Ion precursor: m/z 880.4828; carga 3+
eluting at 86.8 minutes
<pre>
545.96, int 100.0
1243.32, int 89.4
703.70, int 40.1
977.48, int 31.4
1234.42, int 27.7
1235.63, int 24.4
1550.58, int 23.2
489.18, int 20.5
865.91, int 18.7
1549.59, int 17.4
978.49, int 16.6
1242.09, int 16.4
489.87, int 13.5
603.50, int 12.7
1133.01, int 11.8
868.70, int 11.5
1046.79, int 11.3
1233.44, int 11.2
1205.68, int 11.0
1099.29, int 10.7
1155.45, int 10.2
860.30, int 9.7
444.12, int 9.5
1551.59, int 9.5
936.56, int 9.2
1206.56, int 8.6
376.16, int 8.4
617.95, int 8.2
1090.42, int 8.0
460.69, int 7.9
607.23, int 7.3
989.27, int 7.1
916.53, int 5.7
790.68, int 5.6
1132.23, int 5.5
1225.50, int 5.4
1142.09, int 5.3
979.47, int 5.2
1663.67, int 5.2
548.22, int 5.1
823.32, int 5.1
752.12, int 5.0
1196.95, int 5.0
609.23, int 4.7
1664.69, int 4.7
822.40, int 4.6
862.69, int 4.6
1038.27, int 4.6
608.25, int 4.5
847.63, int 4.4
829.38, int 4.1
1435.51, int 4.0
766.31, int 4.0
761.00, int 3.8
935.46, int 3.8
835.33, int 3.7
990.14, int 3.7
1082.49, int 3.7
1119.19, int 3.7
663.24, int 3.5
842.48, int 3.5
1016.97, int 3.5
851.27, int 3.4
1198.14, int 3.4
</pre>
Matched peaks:
ion	m/z
y1 +K[+229.1629]	376.16
y4 +PFK[+229.1629]	977.48
y4^2+	489.18
y6 +DL	1205.68
y6^2+	603.50
y8^2+ +AE	703.70
y9^2+ +D	761.00
y14^2+	1016.97
y16^2+ +LY	1155.45
b2 +[+229.1629]-TL	444.12
b3 +Y	607.23
b5 +D[-18.0106]F	851.27
b9	1234.42
b9^2+	617.95
b12 +AED	1549.59
b16^2+	1133.01
b12-18^2+	766.31
y5^2+ or y10^3+	545.96
y5 or y15-17^2+	1090.42
y4 isotope	978.49
y6 isotope	1206.56
Best hit: [+229.1629]-TLYD[-18.0106]FPGNDAEDLPFK[+229.1629]K[+229.1629]
Reliability: 70%
Could also be: [+229.1629]-TLYDFPGND[-18.0106]AEDLPFK[+229.1629]K[+229.1629] 15%
The fragments leave the site open.
Source protein: Crk-like protein (CRKL, P46109) | Taxon: Homo sapiens

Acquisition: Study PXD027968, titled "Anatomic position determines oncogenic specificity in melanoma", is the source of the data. Derived from Homo sapiens. Conditions of this sample: strain: WM3918; material: melanoma cells; genotype: CRKL overexpression; extract: anti-V5 immunoprecipitation; multiplexed groups: V5-tagged CRKL bait (6 replicates) and untagged CRKL control (5 replicates). The proteins had been digested by trypsin. Note that the data were acquired on Orbitrap Fusion Lumos with CID fragmentation. Fragment tolerance: 0.5 m/z.